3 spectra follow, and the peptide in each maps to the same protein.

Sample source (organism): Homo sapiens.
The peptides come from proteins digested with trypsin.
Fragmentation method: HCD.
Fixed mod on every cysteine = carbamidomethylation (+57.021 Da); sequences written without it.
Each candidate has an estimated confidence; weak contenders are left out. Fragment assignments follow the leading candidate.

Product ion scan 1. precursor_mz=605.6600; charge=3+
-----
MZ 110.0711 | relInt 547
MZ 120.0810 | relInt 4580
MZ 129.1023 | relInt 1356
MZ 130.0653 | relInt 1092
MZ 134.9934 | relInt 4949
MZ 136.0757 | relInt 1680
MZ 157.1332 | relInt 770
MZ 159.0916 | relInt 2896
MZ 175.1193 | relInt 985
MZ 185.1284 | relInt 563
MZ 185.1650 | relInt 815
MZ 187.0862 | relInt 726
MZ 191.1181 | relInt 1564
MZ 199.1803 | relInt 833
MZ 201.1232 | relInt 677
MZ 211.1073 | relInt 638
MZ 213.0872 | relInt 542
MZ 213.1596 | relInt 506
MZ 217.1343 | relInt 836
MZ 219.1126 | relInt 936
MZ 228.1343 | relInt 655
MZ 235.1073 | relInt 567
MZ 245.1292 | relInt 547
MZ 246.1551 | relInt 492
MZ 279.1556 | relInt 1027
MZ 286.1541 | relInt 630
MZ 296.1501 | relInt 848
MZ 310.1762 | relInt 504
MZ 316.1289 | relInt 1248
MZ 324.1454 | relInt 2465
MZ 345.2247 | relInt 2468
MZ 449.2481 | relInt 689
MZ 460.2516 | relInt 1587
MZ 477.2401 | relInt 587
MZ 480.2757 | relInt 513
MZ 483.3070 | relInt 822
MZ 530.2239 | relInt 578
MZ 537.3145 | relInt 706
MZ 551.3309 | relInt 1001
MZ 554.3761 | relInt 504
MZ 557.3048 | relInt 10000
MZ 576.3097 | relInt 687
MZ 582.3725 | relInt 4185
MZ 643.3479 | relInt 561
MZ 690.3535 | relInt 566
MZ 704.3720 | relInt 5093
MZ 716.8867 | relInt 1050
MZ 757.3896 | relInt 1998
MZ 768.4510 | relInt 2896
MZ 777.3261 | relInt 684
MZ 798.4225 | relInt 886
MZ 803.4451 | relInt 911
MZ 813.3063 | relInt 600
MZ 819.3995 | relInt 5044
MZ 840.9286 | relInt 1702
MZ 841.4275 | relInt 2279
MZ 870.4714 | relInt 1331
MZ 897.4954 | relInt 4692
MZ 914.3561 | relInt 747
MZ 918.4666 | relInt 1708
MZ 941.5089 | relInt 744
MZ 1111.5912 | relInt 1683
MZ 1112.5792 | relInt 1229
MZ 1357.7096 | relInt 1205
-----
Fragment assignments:
175.1193,y1 +R
246.1551,y2 +A
345.2247,y3 +V
460.2516,y4 +D
557.3048,y5 +P
279.1556,y5++
704.3720,y6 +F
819.3995,y7 +D
918.4666,y8 +V
185.1284,b2 +LA
483.3070,b5 +RAA
582.3725,b6 +V
768.4510,b7 +W
897.4954,b8 +E
449.2481,b8++
1111.5912,b10 +VD
157.1332,a2
554.3761,a6
213.0872,int. PD
217.1343,int. FP-CO
245.1292,int. FP
286.1541,int. VW
316.1289,int. WE
530.2239,int. WEVD
120.0810,F immonium
159.0916,W immonium
Putative peptide: LARAAVWEVDFPDVAR
Est. probability: 0.90

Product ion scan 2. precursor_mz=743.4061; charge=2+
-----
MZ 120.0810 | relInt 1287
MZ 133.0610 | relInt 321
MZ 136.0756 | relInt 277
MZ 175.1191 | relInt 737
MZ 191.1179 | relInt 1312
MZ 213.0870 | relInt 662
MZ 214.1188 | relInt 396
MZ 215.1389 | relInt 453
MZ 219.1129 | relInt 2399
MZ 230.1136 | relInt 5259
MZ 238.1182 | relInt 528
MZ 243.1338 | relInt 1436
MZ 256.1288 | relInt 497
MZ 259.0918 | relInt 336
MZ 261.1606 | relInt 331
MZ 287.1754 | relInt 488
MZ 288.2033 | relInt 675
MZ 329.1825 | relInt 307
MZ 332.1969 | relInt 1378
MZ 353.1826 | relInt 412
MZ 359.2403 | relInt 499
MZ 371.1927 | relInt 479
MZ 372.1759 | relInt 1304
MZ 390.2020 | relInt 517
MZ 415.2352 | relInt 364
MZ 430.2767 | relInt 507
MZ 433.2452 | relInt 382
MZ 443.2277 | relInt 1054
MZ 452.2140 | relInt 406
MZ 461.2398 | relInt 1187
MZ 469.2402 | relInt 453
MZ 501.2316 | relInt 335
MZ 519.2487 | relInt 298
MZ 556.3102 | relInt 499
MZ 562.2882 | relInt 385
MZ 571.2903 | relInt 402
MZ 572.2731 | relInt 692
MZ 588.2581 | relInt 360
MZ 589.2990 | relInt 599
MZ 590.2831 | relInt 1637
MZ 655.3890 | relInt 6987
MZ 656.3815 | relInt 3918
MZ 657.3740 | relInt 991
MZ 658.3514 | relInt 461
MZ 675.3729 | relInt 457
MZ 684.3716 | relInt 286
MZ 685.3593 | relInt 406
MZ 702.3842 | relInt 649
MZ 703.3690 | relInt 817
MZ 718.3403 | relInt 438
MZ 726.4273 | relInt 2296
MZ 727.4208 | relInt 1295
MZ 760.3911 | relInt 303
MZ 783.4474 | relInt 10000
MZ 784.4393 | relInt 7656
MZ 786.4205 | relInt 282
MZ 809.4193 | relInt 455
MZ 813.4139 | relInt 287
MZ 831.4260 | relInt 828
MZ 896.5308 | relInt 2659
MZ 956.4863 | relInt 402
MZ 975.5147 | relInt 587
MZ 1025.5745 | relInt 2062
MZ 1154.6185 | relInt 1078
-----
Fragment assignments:
175.1191,y1 +R
288.2033,y2 +L
359.2403,y3 +A
430.2767,y4 +A
655.3890,y6 +PQ
726.4273,y7 +A
783.4474,y8 +G
896.5308,y9 +I
1025.5745,y10 +Q[+0.9840]
1154.6185,y11 +E
219.1129,b2 +AF
332.1969,b3 +L
461.2398,b4 +E
590.2831,b5 +Q[+0.9840]
703.3690,b6 +I
760.3911,b7 +G
831.4260,b8 +A
443.2277,b4-H2O
572.2731,b5-H2O
685.3593,b6-H2O
813.4139,b8-H2O
191.1179,a2
433.2452,a4
562.2882,a5
675.3729,a6
215.1389,int. LE-CO
243.1338,int. LE
259.0918,int. EQ[+0.9840]
261.1606,int. FL
371.1927,int. Q[+0.9840]IGA
372.1759,int. LEQ[+0.9840]
390.2020,int. FLE
519.2487,int. FLEQ[+0.9840]
120.0810,F immonium
Putative peptide: AFLEQ[+0.9840]IGAPQAALR
Est. probability: 0.99

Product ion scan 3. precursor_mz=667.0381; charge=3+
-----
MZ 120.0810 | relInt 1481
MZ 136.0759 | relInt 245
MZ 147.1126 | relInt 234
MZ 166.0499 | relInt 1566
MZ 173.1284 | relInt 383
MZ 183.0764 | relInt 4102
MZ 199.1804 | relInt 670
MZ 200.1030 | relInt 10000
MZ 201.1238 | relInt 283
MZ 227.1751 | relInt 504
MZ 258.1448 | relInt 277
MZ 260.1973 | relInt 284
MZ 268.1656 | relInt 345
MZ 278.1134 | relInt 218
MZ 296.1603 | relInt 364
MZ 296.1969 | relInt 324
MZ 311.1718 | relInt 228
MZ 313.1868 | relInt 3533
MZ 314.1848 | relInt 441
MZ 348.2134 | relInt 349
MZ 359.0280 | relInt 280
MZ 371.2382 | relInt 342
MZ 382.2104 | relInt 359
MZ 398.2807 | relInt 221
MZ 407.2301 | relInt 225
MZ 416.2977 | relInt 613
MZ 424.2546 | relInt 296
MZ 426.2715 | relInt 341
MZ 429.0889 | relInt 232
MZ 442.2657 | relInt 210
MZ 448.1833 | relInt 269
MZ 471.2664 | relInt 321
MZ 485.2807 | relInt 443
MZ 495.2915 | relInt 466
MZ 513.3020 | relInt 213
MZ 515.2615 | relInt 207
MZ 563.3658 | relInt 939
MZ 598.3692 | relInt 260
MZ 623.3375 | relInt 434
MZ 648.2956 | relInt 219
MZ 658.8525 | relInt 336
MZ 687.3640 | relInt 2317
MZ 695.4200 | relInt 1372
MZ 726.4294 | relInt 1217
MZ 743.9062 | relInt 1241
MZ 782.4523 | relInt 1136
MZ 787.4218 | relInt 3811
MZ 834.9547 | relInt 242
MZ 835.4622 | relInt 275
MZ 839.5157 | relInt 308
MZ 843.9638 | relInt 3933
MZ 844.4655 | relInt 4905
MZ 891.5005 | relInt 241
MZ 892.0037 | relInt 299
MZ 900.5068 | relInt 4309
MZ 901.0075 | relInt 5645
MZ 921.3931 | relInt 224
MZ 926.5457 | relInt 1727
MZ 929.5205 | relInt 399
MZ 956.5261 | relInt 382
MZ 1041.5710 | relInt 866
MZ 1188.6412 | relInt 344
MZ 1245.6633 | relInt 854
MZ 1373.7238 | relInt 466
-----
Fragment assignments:
147.1126,y1 +K
260.1973,y2 +L
416.2977,y3 +R
563.3658,y4 +F
726.4294,y5 +Y
839.5157,y6 +L
926.5457,y7 +S
1041.5710,y8 +D
1188.6412,y9 +F
1245.6633,y10 +G
623.3375,y10++
658.8525,y11++ +A
1373.7238,y12 +G
687.3640,y12++
743.9062,y13++ +L
787.4218,y14++ +S
843.9638,y15++ +L
900.5068,y16++ +I
200.1030,b2 +AQ
313.1868,b3 +I
426.2715,b4 +L
513.3020,b5 +S
834.9547,y15-H2O++
891.5005,y16-H2O++
183.0764,b2-NH3
296.1603,b3-NH3
495.2915,b5-H2O
173.1284,int. LS-CO
199.1804,int. IL-CO
201.1238,int. LS
227.1751,int. IL
258.1448,int. SLG
442.2657,int. QILS
120.0810,F immonium
136.0759,Y immonium
835.4622,y15-H2O++ isotope
844.4655,y15++ isotope
892.0037,y16-H2O++ isotope
901.0075,y16++ isotope
Putative peptide: AQILSLGAGFDSLYFRLK
Est. probability: 0.99

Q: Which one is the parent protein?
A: tRNA wybutosine-synthesizing protein 4 (LCMT2, O60294).

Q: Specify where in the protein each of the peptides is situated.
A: AFLEQIGAPQAALR (69-82), AQILSLGAGFDSLYFRLK (83-100), LARAAVWEVDFPDVAR (105-120).

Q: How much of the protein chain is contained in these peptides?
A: 48 of 686 residues, which is 7%.